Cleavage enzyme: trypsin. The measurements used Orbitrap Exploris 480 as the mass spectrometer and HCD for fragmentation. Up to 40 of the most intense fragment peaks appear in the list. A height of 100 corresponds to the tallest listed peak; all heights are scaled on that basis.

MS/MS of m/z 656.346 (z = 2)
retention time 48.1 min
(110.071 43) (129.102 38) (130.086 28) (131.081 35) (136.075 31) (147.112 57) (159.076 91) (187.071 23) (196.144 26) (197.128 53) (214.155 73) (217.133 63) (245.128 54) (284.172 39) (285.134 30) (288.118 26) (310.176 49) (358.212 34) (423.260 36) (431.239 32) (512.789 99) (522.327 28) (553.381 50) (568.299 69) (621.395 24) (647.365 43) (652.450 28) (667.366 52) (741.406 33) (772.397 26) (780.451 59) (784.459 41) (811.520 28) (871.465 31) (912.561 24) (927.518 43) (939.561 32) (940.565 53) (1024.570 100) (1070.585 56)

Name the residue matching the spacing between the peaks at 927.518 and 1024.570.
The separation is 97.052, consistent with proline (P) at residue mass 97.053.

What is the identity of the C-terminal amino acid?
Lysine, symbol K.

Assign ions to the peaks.
- 147.112: y1 +K
- 284.172: y2 +H
- 431.239: y3 +F
- 568.299: y4 +H
- 667.366: y5 +V
- 780.451: y6 +L
- 927.518: y7 +F
- 1024.570: y8 +P
- 512.789: y8 2+
- 159.076: b2 +TG
- 288.118: b3 +E
- 129.102: y1-H2O
- 130.086: y1-NH3
- 131.081: a2
- 187.071: internal GE
- 217.133: internal PF-CO
- 245.128: internal PF
- 285.134: internal HF
- 358.212: internal PFL
- 741.406: internal PFLVHF
- 110.071: immonium H

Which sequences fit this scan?
TGEPFLVHFHK - confident, 99%

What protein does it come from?
Uncharacterized protein (LOC100798239, I1KYW3, Glycine max), residues 187 to 197; the same sequence is also encoded elsewhere (other genes: 1).

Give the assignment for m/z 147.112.
It is y1 at m/z 147.112: the last residue (K), charge 1+.